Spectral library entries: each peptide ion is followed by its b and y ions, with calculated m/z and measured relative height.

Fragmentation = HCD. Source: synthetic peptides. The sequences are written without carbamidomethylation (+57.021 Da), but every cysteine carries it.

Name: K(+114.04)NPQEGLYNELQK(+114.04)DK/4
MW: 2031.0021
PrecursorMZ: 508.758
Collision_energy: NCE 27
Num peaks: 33
147.113 17 y1
227.624 8 b3^2
262.140 26 y2
291.653 7 b4^2
316.672 4 y4^2
356.175 5 b5^2
357.188 53 b2
373.214 9 y5^2
384.685 3 b6^2
437.735 4 y6^2
441.227 5 b7^2
454.241 5 b3
494.757 14 y7^2
504.278 61 y3
522.759 5 b8^2
559.281 24 y13^3
576.288 45 y8^2
579.781 4 b9^2
582.299 24 b4
597.295 5 y14^3
632.336 100 y4
632.830 14 y9^2
644.302 9 b10^2
661.341 38 y10^2
711.342 7 b5
725.862 32 y11^2
745.420 63 y5
768.363 19 b6
838.418 7 y13^2
874.463 31 y6
881.448 11 b7
988.506 33 y7
1151.569 11 y8

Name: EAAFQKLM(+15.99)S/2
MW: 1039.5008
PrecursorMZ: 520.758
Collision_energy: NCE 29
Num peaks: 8
201.087 48 b2
253.085 32 y2
272.124 32 b3
385.199 40 y6^2
494.264 94 y4
622.323 100 y5
769.391 73 y6
840.428 48 y7

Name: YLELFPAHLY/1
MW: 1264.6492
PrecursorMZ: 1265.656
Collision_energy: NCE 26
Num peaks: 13
406.197 4 b3
432.224 19 y3
519.281 4 b4
600.314 100 y5
666.350 6 b5
747.382 20 y6
763.403 2 b6
834.440 5 b7
860.466 10 y7
971.499 43 b8
989.509 5 y8
1084.583 62 b9
1102.593 3 y9

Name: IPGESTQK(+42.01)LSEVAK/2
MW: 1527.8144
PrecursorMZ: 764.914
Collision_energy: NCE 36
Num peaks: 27
147.113 51 y1
211.144 18 b2
218.150 90 y2
268.166 9 b3
317.218 40 y3
397.208 12 b4
442.230 26 b8^2
446.261 23 y4
472.774 2 y8^2
484.240 3 b5
498.772 1 b9^2
533.293 78 y5
542.288 5 b10^2
646.377 59 y6
708.372 100 y13^2
713.346 9 b7
816.483 51 y7
883.452 50 b8
944.541 25 y8
996.536 9 b9
1045.589 34 y9
1083.568 4 b10
1132.621 48 y10
1212.611 7 b11
1261.663 15 y11
1318.685 57 y12
1415.738 13 y13

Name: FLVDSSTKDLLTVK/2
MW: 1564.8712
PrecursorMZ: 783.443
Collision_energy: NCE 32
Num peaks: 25
147.113 31 y1
246.181 18 y2
261.160 100 b2
347.229 19 y3
360.228 8 b3
460.313 6 y4
475.255 8 b4
546.319 17 y10^2
562.287 3 b5
573.397 16 y5
603.832 28 y11^2
653.367 51 y12^2
688.424 14 y6
709.909 21 y13^2
816.519 11 y7
917.567 13 y8
993.489 12 b9
1004.599 15 y9
1091.631 26 y10
1106.573 8 b10
1206.658 46 y11
1219.657 5 b11
1305.726 34 y12
1320.705 4 b12
1419.773 3 b13

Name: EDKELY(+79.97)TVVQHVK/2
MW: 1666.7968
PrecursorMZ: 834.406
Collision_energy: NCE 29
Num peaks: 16
147.113 16 y1
246.181 29 y2
373.172 14 b3
383.240 38 y3
502.214 31 b4
511.299 48 y4
610.367 41 y5
615.298 28 b5
711.819 47 b11^2
712.371 100 y11^2
761.353 49 b12^2
769.884 35 y12^2
810.483 60 y7
1053.513 81 y8
1166.597 99 y9
1295.640 29 y10

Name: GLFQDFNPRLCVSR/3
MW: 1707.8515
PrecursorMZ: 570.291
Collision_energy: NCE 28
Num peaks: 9
171.113 11 b2
318.181 5 b3
444.248 14 y7^2
501.269 9 y8^2
574.803 37 y9^2
632.317 94 y10^2
634.334 1 y5
696.346 100 y11^2
769.880 100 y12^2

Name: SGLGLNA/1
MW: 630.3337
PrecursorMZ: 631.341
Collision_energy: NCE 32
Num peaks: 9
145.061 3 b2
204.098 58 y2
258.145 30 b3
315.166 100 b4
317.182 17 y3
374.203 11 y4
428.250 49 b5
487.287 6 y5
542.293 10 b6

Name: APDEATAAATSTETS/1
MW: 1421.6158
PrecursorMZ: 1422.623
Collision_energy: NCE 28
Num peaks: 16
413.167 49 b4
484.204 20 b5
585.251 34 b6
625.268 5 y6
656.289 67 b7
696.305 6 y7
727.326 100 b8
767.342 9 y8
798.363 79 b9
838.379 11 y9
899.411 32 b10
939.427 7 y10
986.443 10 b11
1087.490 10 b12
1216.533 28 b13
1317.580 14 b14